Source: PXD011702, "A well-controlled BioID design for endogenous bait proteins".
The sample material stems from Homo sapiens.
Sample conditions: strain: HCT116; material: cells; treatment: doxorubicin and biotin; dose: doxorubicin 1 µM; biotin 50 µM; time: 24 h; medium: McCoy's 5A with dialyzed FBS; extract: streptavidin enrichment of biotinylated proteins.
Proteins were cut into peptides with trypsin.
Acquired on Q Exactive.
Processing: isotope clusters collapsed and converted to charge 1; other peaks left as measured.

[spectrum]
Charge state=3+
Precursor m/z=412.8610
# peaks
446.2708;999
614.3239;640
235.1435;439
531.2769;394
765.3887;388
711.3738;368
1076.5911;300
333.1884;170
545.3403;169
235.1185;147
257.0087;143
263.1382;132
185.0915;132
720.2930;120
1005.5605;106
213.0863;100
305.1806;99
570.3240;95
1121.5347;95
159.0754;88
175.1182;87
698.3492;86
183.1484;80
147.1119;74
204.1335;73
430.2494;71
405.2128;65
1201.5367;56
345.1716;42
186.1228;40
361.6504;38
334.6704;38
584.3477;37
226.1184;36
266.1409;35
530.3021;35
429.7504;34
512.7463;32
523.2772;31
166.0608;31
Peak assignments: 147.1119 y1 | 185.0915 a2 | 186.1228 y2-H2O | 204.1335 y2 | 213.0863 b2 | 226.1184 int(PAG) | 266.1409 y5 2+ | 305.1806 y3 | 334.6704 y6 2+ | 512.7463 y10 2+ | 531.2769 y5 | 765.3887 y7 | 1121.5347 y11
Possible identities: {"DPAGMPHPETGK": "firm"}
Monoisotopic mass: 1235.5605 Da
Precursor error: +0.6 ppm
Explained intensity: 25%
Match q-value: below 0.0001
Observed mass: 1235.561 Da
Order not fixed by the main ion series: A3-M5, P8-E9